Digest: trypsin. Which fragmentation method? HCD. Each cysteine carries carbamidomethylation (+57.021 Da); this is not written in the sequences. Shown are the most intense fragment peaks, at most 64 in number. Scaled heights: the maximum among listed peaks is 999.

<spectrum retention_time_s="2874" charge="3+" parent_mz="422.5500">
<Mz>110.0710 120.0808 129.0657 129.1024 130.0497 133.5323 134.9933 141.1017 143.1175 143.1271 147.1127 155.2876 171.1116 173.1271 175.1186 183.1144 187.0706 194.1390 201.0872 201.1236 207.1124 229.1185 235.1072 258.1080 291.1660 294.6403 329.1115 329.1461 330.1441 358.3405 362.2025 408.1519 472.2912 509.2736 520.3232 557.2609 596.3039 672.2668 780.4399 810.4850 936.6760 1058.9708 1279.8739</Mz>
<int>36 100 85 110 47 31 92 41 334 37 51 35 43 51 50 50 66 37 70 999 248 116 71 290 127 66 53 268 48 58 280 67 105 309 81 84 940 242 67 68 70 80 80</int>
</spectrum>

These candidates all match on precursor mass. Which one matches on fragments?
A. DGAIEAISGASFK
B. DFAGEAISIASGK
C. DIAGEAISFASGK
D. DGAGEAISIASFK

The answer is C. Matched b and y ions stand at 5 for A, 3 for B, 7 for C and 1 for D.

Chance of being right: 0.99
What each peak is:
y1 +K	147.1127
y3 +SG	291.1660
y4 +A	362.2025
y5 +F	509.2736
y6 +S	596.3039
b2 +DI	229.1185
b6	557.2609
y1-H2O	129.1024
a2	201.1236
int(AG)	129.0657
int(GE)	187.0706
int(EA)	201.0872
int(SF-CO)	207.1124
int(SF)	235.1072
int(AGE)	258.1080
int(AGEA)	329.1461
Imm-F	120.0808